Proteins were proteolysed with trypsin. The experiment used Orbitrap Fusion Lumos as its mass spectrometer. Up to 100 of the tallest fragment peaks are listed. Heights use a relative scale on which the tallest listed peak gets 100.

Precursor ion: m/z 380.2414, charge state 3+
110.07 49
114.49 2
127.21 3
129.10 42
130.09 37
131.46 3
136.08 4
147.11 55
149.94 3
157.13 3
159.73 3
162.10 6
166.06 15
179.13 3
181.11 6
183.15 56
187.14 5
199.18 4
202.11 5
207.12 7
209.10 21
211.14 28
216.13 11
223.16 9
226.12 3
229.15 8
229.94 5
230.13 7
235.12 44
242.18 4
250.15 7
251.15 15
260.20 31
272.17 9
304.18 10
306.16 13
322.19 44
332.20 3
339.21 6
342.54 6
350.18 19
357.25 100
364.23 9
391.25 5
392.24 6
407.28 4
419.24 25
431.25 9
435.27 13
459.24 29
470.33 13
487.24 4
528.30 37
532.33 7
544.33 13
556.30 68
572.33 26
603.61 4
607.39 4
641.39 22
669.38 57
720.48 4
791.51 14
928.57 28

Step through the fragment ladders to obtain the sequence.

Precursor (3+) at m/z 380.2414: neutral mass 1137.702 Da.

From a start of water plus a proton (19.018), the y ions read from the C-terminal end:
y1 147.11: +128.09 = K
y2 260.20: +113.09 = L/I
y3 357.25: +97.05 = P
y4 470.33: +113.08 = L/I
y5 607.39: +137.06 = H
y6 720.48: +113.09 = L/I
y7 791.51: +71.03 = A
y8 928.57: +137.06 = H
Remainder from the last y ion to MH+: 210.14 = a gap consistent with L/I + P

b fragments, read from the N-terminus, starting with one proton (1.007):
b2 211.14: +210.13 = a gap consistent with L/I + P
b4 419.24: +208.10 = a gap consistent with A + H
b5 532.33: +113.09 = L/I
b6 669.38: +137.05 = H

So far the sequence reads <210.13>HALHLPLK, with masses in place of the unread parts. Read L as L or I.

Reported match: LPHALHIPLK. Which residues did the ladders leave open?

Gap 210.13 -> LP (210.137)
Its calculated mass is 1137.702 Da, and the precursor gives 1137.702.

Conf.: 0.99
What each peak is: 147.11 [y1], 260.20 [y2], 357.25 [y3], 179.13 [y3++], 470.33 [y4], 607.39 [y5], 720.48 [y6], 791.51 [y7], 928.57 [y8], 342.54 [y9+++], 211.14 [b2], 419.24 [b4], 532.33 [b5], 669.38 [b6], 129.10 [y1-H2O], 130.09 [y1-NH3], 242.18 [y2-H2O], 183.15 [a2], 391.25 [a4], 641.39 [a6], 181.11 [internal HA-CO], 207.12 [internal PH-CO], 209.10 [internal HA], 223.16 [internal LH-CO], 235.12 [internal PH], 251.15 [internal LH], 306.16 [internal PHA], 322.19 [internal HAL], 364.23 [internal LHI], 435.27 [internal ALHI], 459.24 [internal HALH], 556.30 [internal PHALH], 110.07 [immonium H]